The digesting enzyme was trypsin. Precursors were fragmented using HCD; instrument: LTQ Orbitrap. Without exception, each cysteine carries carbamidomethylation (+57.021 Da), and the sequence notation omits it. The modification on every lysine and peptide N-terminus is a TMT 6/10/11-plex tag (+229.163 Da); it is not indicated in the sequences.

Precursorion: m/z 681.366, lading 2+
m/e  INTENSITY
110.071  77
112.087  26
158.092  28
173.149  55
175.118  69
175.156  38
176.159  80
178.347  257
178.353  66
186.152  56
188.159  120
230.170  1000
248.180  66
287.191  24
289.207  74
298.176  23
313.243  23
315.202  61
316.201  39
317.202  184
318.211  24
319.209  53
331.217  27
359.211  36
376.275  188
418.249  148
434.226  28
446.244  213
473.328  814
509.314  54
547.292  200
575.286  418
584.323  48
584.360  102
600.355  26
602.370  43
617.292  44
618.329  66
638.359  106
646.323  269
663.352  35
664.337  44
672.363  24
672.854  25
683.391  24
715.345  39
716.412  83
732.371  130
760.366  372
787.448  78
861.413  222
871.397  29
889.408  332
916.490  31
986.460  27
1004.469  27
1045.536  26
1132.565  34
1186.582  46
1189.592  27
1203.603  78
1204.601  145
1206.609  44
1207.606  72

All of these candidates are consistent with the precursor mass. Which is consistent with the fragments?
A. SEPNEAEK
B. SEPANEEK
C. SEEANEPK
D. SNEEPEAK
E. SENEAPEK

Chosen: C (SEEANEPK).

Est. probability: 99%
Fragment assignments:
y1+	376.28
y2+	473.33
y3+	602.37
y4+	716.41
y5+	787.45
y6+	916.49
y7+	1045.54
b1+	317.20
b2+	446.24
b3+	575.29
b4+	646.32
b5+	760.37
b6+	889.41
b7+	986.46
y3-H2O+	584.36
b6-H2O+	871.40
a1+	289.21
a2+	418.25
a3+	547.29
a4+	618.33
a5+	732.37
a6+	861.41
parent-H2O++	672.36
parent-NH3++	672.85
intact tag	230.17